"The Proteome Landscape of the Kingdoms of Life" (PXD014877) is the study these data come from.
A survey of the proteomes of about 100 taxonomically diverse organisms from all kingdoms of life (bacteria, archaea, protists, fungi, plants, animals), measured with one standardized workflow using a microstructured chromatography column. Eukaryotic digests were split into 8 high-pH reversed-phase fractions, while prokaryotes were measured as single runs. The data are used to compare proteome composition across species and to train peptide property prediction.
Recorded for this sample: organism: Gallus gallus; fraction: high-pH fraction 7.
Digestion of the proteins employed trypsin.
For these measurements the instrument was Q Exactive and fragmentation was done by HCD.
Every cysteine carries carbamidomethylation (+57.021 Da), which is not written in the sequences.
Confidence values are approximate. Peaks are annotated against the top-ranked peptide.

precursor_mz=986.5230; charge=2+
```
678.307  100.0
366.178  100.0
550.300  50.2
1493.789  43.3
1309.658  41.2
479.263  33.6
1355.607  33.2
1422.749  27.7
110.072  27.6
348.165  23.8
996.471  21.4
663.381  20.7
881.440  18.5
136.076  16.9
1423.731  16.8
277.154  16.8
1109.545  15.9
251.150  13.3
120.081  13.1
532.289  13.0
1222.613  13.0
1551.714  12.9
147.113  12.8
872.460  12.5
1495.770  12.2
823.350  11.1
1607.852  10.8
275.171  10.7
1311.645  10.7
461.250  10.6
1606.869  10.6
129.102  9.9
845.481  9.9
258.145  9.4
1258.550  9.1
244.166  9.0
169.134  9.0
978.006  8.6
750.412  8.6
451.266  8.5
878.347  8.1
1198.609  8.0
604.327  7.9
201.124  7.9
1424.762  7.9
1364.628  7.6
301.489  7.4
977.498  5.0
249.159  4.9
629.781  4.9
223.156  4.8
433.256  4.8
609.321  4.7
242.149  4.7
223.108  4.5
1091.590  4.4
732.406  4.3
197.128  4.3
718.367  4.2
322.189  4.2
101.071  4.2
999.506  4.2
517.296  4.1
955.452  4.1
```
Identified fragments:
147.113,y1
275.171,y2
517.296,y4
604.327,y5
718.367,y6
881.440,y7
996.471,y8
1109.545,y9
1222.613,y10
1309.658,y11
1422.749,y12
1493.789,y13
1606.869,y14
872.460,y15++
366.178,b3
479.263,b4
550.300,b5
663.381,b6
750.412,b7
1091.590,b10
129.102,y1-H2O
258.145,y2-NH3
348.165,b3-H2O
461.250,b4-H2O
532.289,b5-H2O
732.406,b7-H2O
845.481,b8-H2O
201.124,a2
451.266,a4
978.006,parent-NH3++
223.156,internal HI-CO
242.149,internal LQ
251.150,internal HI
322.189,internal HIA
101.071,immonium Q
110.072,immonium H
136.076,immonium Y
Assignment: EVHIAISLIDYNSELQK
Probability correct: 99%
Could also be: none close
Calculated monoisotopic mass: 1971.0313 Da
Precursor mass error: +0.1 ppm
Share of listed intensity explained: 65%
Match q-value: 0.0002